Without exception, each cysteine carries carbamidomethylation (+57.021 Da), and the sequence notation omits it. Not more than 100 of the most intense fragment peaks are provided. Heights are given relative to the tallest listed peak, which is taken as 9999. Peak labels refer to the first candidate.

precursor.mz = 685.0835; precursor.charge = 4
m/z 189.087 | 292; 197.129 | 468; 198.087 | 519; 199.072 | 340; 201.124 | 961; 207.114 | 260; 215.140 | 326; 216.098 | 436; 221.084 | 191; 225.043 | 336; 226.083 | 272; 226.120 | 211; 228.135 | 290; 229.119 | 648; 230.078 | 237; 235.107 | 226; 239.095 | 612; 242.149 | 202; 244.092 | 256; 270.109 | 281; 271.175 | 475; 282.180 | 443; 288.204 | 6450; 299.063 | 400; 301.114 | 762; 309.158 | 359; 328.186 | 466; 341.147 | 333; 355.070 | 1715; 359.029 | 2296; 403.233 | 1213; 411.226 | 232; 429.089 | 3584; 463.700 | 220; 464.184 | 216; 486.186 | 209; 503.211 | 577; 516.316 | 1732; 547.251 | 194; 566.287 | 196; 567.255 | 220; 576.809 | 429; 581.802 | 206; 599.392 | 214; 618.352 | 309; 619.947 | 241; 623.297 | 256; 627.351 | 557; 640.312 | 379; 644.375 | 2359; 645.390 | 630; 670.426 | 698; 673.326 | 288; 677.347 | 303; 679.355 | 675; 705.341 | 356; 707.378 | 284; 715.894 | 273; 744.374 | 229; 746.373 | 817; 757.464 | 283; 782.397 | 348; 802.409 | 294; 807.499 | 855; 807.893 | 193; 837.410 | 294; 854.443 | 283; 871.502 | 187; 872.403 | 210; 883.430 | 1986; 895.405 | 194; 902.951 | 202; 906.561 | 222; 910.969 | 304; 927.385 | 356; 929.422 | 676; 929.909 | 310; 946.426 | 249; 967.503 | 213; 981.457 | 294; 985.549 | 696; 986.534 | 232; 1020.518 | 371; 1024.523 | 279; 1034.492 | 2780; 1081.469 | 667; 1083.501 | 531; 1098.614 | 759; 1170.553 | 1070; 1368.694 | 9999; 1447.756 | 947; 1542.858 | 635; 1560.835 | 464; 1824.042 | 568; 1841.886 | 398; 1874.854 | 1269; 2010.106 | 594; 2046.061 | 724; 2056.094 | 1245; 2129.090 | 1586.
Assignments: 271.175 (y2-NH3), 288.204 (y2), 341.147 (internal-PQD), 403.233 (y3), 516.316 (y4), 618.352 (y10^2), 627.351 (y5-NH3), 644.375 (y5), 757.464 (y6), 871.502 (y7), 910.969 (y15^2), 985.549 (y8), 1542.858 (y13), 2046.061 (y17), 2129.090 (y18-H2O)
Ranking:
- (+42.01)-ASENM(+15.99)TPQDYIGHHLNNLQLDLR (very strong, 99%)
Modifications: acetylation on the N-terminus and oxidation on M5
Calculated mass: 2736.2926 Da
Mass error: +4.5 ppm
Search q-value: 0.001
Species: Enterobacter cloacae
Measured neutral mass: 2736.305 Da

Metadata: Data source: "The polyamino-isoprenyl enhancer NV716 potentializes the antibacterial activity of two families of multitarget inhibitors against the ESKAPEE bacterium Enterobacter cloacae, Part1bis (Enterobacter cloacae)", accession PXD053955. Sample origin: Enterobacter cloacae. Recorded for this sample: strain: ATCC 23355; material: cell lysate; extract: streptavidin enrichment of click-labelled proteins. Proteins were digested with trypsin. Instrument = Q Exactive Plus. Note that fragments of known charge are reported as if singly charged.